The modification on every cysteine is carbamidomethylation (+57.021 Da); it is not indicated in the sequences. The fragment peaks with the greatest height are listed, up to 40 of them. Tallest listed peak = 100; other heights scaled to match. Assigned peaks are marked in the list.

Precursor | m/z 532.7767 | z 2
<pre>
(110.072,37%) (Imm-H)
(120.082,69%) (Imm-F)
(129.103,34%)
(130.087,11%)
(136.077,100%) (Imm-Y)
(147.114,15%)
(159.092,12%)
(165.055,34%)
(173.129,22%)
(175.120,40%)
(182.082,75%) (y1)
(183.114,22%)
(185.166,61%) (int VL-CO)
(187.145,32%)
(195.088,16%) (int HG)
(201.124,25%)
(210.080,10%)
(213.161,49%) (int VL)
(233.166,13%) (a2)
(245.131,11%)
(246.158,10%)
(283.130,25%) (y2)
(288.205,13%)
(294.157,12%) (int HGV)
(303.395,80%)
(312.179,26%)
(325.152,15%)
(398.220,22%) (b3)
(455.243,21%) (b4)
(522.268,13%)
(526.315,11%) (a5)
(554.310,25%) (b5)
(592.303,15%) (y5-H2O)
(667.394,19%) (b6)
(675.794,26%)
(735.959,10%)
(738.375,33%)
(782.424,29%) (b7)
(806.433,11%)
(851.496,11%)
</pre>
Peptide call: FLHGVLDTY
Certainty: secure, 99%
Mods: none; Chemical formula: C51H73N11O14; Calculated monoisotopic mass: 1063.5338 Da; Explained intensity: 54%; Cleavages seen: 6 of 8; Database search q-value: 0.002; Protein: Pyruvate carboxylase (Pcb, Q0E9E2); Organism: Drosophila melanogaster; Observed mass: 1063.539 Da; Cleavage: one end was not made by the enzyme

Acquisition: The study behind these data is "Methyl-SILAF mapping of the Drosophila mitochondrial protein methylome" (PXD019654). Source species: Drosophila melanogaster. enzyme=trypsin. For these spectra the fragmentation method was HCD.